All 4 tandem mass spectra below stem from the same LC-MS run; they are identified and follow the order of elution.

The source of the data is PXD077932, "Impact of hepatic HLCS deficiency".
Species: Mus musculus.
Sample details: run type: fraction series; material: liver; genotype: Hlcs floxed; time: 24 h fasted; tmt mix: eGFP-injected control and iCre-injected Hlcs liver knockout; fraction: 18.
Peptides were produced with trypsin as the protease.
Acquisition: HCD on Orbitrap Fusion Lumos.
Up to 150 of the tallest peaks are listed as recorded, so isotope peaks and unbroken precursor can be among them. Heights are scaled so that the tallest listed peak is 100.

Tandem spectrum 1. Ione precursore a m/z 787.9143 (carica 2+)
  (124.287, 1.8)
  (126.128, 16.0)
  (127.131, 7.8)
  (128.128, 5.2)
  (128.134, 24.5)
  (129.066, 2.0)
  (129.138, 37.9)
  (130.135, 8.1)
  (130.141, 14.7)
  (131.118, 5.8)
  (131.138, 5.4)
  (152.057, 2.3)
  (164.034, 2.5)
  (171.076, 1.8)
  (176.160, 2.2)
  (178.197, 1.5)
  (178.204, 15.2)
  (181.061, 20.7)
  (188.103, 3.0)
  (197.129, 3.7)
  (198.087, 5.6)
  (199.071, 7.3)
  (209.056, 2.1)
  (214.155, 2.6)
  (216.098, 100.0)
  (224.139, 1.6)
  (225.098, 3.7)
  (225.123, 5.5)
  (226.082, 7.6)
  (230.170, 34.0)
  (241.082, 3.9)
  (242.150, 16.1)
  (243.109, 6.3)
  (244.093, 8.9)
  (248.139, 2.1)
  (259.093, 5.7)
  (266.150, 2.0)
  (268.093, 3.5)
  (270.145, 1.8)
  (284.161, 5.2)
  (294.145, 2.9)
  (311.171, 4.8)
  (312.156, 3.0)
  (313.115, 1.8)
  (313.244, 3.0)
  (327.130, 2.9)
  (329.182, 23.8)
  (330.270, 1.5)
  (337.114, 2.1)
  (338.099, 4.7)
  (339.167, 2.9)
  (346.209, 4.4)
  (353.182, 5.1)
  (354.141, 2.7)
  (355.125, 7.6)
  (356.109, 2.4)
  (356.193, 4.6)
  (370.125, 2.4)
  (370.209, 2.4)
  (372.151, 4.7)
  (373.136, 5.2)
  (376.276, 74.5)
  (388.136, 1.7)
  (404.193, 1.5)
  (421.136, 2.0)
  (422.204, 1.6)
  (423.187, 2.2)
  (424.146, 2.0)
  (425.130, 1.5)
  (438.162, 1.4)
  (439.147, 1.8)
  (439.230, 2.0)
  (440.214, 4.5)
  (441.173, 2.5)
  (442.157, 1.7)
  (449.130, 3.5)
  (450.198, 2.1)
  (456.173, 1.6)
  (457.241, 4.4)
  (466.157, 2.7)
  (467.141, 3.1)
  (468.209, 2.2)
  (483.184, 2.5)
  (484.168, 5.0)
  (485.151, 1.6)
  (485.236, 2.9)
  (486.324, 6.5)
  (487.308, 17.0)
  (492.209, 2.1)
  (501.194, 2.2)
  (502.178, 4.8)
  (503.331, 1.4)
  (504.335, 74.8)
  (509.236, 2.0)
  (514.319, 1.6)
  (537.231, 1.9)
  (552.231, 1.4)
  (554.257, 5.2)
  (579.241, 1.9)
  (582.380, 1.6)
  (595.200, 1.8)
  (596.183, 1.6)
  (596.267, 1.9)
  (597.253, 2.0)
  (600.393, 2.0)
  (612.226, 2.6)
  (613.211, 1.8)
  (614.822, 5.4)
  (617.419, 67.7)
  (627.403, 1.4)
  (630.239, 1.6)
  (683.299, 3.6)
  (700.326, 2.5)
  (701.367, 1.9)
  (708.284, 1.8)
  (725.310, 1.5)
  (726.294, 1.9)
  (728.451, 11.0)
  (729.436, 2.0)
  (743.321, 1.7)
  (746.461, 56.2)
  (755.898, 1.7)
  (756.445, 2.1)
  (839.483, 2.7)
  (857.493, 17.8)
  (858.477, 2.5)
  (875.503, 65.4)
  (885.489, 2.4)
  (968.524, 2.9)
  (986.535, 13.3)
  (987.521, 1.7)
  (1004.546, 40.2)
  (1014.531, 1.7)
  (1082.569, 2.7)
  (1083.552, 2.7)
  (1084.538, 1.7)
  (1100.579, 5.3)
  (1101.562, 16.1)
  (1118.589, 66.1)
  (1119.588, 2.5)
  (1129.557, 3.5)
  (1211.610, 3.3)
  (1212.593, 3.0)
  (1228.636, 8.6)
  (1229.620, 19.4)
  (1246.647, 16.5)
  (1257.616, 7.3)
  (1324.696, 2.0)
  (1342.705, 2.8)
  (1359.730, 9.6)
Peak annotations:
b2	216.098
y2	504.335
y1	376.276
y3	617.419
y7	1118.589
y5	875.503
y4	746.461
y6	1004.546
reporter	129.138
cleaved tag	230.170
reporter	128.134
b3	329.182
y8-NH3	1229.620
y5-H2O	857.493
y2-NH3	487.308
y8	1246.647
y7-NH3	1101.562
int(QL)	242.150
reporter	126.128
reporter	130.141
y6-H2O	986.535
y4-H2O	728.451
y9	1359.730
int(NE)	244.093
y8-H2O	1228.636
reporter	130.135
reporter	127.131
int(NEE-H2O)	355.125
int(NE-H2O)	226.082
b2-NH3	199.071
y2-H2O	486.324
int(QN)	243.109
int(EE)	259.093
b2-H2O	198.087
y8-H2O^2+	614.822
reporter	131.138
y7-H2O	1100.579
reporter	128.128
b5-NH3	554.257
int(NEE)	373.136
b3-H2O	311.171
int(NEEE)	502.178
int(QNE)	372.151
int(LQN)	356.193
b4-NH3	440.214
b4	457.241
int(EE-H2O)	241.082
b6-NH3	683.299
a2	188.103
b3-NH3	312.156
int(LQNE)	485.236
y9-NH3	1342.705
int(QNE-H2O)	354.141
int(QL-CO)	214.155
y5-NH3	858.477
b6	700.326
y7 iso1	1119.588
int(QLQ)	370.209
int(EEE-H2O)	370.125
int(QNEE)	501.194
y4-NH3	729.436
y3-NH3	600.393
b4-H2O	439.230
y6-NH3	987.521
int(EEE)	388.136
Possible peptides:
- SQLQNEEELQK[TMT6plex]: 0.99
Error: -0.6 ppm
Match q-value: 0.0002
From protein: Cytochrome P450 4A14 (Cyp4a14, O35728)
Taxon: Mus musculus
Measured neutral mass: 1573.814 Da

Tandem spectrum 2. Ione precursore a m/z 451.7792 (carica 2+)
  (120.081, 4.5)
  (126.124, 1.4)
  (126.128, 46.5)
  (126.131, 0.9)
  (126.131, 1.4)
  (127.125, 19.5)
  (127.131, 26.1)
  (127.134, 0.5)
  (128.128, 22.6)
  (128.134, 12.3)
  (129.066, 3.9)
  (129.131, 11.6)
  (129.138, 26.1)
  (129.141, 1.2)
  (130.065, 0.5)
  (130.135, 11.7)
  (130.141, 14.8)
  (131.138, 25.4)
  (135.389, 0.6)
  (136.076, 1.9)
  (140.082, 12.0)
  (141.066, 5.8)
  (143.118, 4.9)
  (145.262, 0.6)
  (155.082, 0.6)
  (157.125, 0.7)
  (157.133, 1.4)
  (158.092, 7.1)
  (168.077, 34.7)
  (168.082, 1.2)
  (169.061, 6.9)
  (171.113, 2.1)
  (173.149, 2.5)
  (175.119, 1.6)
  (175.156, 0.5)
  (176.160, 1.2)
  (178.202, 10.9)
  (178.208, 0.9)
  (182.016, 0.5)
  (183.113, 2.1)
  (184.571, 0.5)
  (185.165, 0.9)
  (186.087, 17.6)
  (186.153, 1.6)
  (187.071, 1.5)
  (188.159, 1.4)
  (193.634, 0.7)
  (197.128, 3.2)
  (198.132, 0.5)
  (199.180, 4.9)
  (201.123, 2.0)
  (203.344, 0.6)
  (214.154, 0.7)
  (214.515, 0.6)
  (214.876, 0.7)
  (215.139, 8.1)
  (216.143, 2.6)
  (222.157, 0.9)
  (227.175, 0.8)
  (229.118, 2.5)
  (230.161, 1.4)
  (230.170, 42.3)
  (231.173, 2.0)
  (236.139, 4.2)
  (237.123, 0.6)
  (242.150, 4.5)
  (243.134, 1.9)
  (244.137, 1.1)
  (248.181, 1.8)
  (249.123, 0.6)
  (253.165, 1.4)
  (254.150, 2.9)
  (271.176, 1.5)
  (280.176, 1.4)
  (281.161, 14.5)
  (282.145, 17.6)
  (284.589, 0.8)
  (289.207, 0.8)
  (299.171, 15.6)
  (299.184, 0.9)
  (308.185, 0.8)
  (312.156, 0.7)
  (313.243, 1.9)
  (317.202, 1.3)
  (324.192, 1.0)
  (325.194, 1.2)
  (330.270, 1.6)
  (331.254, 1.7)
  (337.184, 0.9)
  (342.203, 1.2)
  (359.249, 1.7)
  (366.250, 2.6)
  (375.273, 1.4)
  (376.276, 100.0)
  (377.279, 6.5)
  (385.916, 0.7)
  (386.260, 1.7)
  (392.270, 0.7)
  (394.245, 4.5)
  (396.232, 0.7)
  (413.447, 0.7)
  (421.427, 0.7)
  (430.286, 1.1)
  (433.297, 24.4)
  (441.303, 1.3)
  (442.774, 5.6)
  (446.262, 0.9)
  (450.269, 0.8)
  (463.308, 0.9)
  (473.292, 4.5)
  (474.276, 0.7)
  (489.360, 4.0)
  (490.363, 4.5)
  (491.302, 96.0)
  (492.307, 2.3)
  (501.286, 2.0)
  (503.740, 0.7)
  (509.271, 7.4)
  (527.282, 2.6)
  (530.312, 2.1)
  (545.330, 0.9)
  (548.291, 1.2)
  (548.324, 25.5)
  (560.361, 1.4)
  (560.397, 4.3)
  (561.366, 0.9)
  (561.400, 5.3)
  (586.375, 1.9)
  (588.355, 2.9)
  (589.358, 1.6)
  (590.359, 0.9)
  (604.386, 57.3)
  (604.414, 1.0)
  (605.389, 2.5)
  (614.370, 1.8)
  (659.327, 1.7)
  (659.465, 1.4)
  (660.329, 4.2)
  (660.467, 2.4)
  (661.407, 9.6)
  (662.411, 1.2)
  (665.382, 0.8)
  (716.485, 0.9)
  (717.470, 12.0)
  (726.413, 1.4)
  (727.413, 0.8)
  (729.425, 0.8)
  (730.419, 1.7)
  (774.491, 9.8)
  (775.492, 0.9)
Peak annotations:
y1	376.276
reporter	126.128
cleaved tag	230.170
reporter	129.138
reporter	127.131
y3	548.324
reporter	131.138
y2	433.297
reporter	128.128
reporter	127.125
reporter	130.141
reporter	128.134
reporter	130.135
reporter	129.131
y4	661.407
b6-H2O	509.271
y1 iso1	377.279
precursor-H2O^2+	442.774
a2	143.118
b3	242.150
b6	527.282
b2	171.113
y3-H2O	530.312
cleaved tag iso1	231.173
y1-NH3	359.249
reporter	126.124
reporter	126.131
y4 iso1	662.411
reporter	129.141
reporter	126.131
a3	214.154
reporter	127.134
Possible peptides:
- GLALDGK[TMT6plex]: 0.90
Error: +0.3 ppm
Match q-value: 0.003
Measured neutral mass: 901.544 Da

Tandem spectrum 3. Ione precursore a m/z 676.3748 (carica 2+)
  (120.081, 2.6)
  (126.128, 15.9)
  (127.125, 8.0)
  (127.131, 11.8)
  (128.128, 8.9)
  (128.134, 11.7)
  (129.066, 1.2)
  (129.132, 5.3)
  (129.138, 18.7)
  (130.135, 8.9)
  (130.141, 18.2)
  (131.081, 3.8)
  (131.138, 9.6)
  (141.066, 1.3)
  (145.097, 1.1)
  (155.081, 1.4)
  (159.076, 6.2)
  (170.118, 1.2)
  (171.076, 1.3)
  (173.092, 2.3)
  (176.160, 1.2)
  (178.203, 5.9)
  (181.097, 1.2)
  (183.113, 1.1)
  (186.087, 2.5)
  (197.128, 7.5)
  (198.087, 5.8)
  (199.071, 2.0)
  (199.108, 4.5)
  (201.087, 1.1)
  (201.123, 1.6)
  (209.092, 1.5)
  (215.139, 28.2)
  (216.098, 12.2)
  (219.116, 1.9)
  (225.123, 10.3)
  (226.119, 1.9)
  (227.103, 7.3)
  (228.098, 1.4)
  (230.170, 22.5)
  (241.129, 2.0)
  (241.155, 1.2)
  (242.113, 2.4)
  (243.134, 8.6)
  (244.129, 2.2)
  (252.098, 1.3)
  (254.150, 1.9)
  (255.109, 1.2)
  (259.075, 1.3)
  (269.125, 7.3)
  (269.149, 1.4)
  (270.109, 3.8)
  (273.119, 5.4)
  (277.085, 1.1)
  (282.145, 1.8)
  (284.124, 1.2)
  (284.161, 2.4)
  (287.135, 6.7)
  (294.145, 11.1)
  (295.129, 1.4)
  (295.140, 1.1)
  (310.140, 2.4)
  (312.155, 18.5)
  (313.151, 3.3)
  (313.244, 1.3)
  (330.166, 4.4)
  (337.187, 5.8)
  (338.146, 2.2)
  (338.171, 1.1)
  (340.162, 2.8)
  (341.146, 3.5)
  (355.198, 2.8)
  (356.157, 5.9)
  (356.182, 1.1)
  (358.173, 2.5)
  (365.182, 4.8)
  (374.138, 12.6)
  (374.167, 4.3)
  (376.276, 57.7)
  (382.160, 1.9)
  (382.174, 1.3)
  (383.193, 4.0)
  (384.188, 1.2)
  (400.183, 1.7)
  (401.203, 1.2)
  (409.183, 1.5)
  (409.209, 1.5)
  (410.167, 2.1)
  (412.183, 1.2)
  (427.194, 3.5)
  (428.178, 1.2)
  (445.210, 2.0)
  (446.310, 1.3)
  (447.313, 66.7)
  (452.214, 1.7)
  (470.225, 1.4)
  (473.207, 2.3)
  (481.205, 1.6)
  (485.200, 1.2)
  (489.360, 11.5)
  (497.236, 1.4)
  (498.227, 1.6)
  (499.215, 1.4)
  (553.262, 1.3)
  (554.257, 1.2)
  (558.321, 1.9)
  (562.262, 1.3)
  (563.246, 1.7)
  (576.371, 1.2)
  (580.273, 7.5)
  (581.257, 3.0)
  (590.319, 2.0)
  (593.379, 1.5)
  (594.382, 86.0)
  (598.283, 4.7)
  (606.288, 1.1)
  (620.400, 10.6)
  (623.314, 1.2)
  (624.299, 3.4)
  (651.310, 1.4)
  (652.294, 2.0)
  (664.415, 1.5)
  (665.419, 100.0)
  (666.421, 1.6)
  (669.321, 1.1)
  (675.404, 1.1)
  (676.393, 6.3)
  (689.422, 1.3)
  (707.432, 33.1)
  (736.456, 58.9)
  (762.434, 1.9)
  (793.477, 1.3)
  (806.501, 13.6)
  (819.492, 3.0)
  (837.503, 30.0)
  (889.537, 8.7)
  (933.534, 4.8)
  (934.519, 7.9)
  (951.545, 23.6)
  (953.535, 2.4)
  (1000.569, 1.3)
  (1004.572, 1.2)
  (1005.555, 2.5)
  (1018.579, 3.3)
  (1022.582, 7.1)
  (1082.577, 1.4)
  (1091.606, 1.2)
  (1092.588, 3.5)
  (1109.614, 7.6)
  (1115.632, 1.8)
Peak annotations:
y4	665.419
y3	594.382
y2	447.313
y5	736.456
y1	376.276
y6	837.503
a2	215.139
y7	951.545
cleaved tag	230.170
reporter	129.138
b3-H2O	312.155
reporter	130.141
reporter	126.128
int(NT)	216.098
reporter	127.131
reporter	128.134
b2-H2O	225.123
reporter	131.138
reporter	128.128
reporter	130.135
b2	243.134
reporter	127.125
y7-NH3	934.519
y9	1109.614
int(ANT-H2O)	269.125
y8	1022.582
int(ANT)	287.135
int(SA)	159.076
int(NT-H2O)	198.087
int(SAN)	273.119
reporter	129.132
y7-H2O	933.534
b6-H2O	598.283
b3	330.166
int(SANT)	374.167
b4-H2O	383.193
int(SA-CO)	131.081
y9-NH3	1092.588
y6-H2O	819.492
Imm-F	120.081
int(ANTA)	358.173
y8-NH3	1005.555
int(AN)	186.087
int(TA)	173.092
int(TAA)	244.129
int(TAA-H2O)	226.119
int(LS)	201.123
y4 iso1	666.421
int(TA-H2O)	155.081
b5-H2O	497.236
int(SA-H2O)	141.066
y9-H2O	1091.606
b4	401.203
y8-H2O	1004.572
int(SAN-H2O)	255.109
y3-H2O	576.371
int(LS-H2O)	183.113
b7-H2O	669.321
int(TA-CO)	145.097
Possible peptides:
- ELSANTAAFAK[TMT6plex]: 0.99
Error: +0.3 ppm
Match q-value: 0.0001
From protein: Sorting nexin-2 (Snx2, Q9CWK8)
Taxon: Mus musculus
Measured neutral mass: 1350.735 Da

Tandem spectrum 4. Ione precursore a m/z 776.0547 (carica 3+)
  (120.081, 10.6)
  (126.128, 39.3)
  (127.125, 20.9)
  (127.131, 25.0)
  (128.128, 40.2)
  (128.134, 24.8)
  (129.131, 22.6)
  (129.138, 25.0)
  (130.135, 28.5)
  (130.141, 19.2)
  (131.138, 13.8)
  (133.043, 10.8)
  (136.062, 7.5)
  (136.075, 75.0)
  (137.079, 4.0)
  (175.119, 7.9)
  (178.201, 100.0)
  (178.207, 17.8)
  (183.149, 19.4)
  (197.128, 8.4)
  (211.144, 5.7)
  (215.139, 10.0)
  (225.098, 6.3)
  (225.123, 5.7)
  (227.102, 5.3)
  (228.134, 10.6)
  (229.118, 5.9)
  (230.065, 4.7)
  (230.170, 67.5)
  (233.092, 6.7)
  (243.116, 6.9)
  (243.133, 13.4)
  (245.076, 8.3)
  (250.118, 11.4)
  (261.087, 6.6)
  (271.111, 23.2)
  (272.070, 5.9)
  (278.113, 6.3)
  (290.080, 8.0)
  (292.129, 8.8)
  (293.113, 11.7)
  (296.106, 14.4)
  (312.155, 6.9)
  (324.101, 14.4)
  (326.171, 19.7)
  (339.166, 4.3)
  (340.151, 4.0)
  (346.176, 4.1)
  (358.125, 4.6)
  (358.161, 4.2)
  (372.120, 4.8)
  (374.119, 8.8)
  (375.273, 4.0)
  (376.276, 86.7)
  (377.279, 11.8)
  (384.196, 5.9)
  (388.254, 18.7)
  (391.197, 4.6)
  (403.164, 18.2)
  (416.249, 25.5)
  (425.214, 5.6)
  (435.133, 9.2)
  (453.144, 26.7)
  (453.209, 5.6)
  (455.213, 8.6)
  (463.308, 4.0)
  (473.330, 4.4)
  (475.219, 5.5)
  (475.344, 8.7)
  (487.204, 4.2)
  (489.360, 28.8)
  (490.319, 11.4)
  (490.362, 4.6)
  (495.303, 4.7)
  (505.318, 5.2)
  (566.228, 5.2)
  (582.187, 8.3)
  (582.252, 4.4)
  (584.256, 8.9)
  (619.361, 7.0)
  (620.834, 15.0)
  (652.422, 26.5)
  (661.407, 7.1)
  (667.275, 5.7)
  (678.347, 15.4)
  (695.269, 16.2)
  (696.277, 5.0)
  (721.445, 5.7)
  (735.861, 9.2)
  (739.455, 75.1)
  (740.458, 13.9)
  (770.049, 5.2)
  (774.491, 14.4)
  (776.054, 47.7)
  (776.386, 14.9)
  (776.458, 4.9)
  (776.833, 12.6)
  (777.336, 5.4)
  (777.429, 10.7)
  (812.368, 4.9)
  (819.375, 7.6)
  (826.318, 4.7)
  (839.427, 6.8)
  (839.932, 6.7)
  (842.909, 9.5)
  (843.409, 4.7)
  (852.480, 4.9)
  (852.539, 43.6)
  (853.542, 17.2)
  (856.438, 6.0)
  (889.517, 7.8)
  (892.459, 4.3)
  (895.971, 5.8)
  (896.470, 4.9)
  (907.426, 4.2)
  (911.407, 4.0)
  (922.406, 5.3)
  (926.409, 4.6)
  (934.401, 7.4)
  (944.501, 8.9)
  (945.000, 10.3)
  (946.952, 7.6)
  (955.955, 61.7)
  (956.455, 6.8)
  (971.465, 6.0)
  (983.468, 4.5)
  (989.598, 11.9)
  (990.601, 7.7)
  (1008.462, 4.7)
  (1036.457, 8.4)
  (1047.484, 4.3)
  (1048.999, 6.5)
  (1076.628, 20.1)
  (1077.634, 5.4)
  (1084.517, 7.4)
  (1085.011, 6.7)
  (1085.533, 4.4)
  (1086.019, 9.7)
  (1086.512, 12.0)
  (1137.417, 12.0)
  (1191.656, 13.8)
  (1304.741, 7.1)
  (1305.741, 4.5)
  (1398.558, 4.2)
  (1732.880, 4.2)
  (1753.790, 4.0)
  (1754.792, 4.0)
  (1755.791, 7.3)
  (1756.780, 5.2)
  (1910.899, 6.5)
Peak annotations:
y1	376.276
cleaved tag	230.170
y15^2+	955.955
precursor^3+	776.054
reporter	128.128
reporter	126.128
reporter	130.135
b1	416.249
reporter	127.131
reporter	129.138
reporter	128.134
reporter	129.131
reporter	127.125
int(PEV)	326.171
reporter	130.141
a1	388.254
y10^2+	678.347
y9^2+	620.834
precursor^3+ iso1	776.386
reporter	131.138
y1 iso1	377.279
y13^2+	842.909
y11^2+	735.861
y2	475.344
y6	889.517
y15-H2O^2+	946.952
y4	661.407
y15^2+ iso1	956.455
y15	1910.899
b5	856.438
b6	971.465
precursor-H2O^3+	770.049
y13^2+ iso1	843.409
y14^2+	907.426
Possible peptides:
- [TMT6plex]-WPEVDDDSIEDLGEVK[TMT6plex] + a sodium ion in place of a proton (+21.982 Da) (site open): 0.90
From protein: Density-regulated protein (Denr, Q9CQJ6)
Taxon: Mus musculus
Measured neutral mass: 2325.142 Da